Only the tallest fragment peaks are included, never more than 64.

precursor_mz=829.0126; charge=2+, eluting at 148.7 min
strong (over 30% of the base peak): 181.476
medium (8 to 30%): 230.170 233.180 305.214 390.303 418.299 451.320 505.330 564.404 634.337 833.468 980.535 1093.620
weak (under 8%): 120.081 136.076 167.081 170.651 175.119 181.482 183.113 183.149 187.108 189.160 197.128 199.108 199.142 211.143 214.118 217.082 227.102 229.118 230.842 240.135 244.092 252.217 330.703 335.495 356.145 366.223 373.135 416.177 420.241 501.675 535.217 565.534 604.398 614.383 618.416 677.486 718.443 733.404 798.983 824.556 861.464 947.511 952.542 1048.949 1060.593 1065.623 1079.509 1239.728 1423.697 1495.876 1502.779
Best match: [TMTpro]-ISVNDFIIK[TMTpro]
ID confidence: 99%
Modified residues: a TMTpro tag on the N-terminus and a TMTpro tag on K9
Calculated mass: 1656.0107 Da
Mass error: -0.1 ppm
Matched intensity: 38%
Bonds covered: 8 of 8
Order not fixed by the main ion series: none
Fragment matches:
- 451.320: y(1)
- 564.404: y(2)
- 677.486: y(3)
- 824.556: y(4)
- 1239.728: y(8)
- 418.299: b(1)
- 505.330: b(2)
- 604.398: b(3)
- 718.443: b(4)
- 833.468: b(5)
- 980.535: b(6)
- 1093.620: b(7)
- 390.303: a(1)
- 952.542: a(6)
- 1065.623: a(7)
- 416.177: internal SVND
- 120.081: Imm-F
- 305.214: tag ion

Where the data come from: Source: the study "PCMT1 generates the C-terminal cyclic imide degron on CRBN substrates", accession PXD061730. Species listed for the study: Homo sapiens and Mus musculus. Urea lysis, reduction and alkylation, methanol-chloroform precipitation, Lys-C/trypsin digestion, TMTpro 16-plex labelling, high-pH reverse-phase fractionation into 20 pooled fractions, LC-MS/MS on an Orbitrap Eclipse. Sample details: run type: fraction series; material: hippocampus; tmt channels: wild type and Crbn knockout mice (4 each); fraction: 4. Proteins were proteolysed with trypsin. Instrument used: Orbitrap Eclipse. Fragmentation used: HCD.